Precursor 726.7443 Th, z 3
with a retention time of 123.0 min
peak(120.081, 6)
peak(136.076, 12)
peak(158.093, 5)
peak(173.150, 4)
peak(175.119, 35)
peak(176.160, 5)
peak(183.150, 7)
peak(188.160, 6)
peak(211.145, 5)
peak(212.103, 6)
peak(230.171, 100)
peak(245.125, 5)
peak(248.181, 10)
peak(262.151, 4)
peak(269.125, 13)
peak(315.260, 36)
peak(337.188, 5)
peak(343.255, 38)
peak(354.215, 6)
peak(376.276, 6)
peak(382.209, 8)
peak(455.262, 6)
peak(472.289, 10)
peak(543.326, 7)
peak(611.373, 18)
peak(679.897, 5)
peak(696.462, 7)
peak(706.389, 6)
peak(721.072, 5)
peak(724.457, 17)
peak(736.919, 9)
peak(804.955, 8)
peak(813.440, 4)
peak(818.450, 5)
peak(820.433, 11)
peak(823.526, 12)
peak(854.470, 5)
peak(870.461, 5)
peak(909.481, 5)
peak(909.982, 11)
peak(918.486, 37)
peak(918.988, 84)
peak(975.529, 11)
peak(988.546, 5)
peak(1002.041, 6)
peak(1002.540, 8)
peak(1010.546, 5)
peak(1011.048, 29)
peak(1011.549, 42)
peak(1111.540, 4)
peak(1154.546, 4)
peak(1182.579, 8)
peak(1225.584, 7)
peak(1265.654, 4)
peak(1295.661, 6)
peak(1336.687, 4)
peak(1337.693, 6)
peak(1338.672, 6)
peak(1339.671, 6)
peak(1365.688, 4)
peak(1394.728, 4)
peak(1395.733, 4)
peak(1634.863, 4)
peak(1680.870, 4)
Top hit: (tmt)-LPNGLVIASLENYAPLSR plus a sodium ion in place of a proton (+21.982 Da), site not determined
Probability correct: 90%
Also possible: n/a
Protein: Cytochrome b-c1 complex subunit 2, mitochondrial (Uqcrc2, Q9DB77) | Species: Mus musculus | Observed mass: 2177.211 Da
Ions assigned: Imm-Y (136.076) | y1-NH3 (158.093) | y1 (175.119) | cleaved tag (230.171) | y2-NH3 (245.125) | y2 (262.151) | internal-PNG (269.125) | a1 (315.260) | b1 (343.255) | internal-PNGL (382.209) | y4-NH3 (455.262) | y4 (472.289) | y5 (543.326) | b4 (611.373) | a5 (696.462) | y6 (706.389) | precursor-NH3^3 (721.072) | b5 (724.457) | y7 (820.433) | b6 (823.526) | y17-H2O^2 (909.481) | y17-NH3^2 (909.982) | y17^2 (918.486) | y10-NH3 (1154.546) | y11-NH3 (1225.584) | y12-H2O (1337.693) | y12-NH3 (1338.672) | y12-NH3 M+1 (1339.671)

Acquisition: Sample: Mus musculus. Experimental condition: material: spinal cord, Triton X-100 insoluble fraction; extract: 0.5% Triton X-100 insoluble fraction. Digestion enzyme: trypsin. Instrument = Orbitrap Fusion Lumos.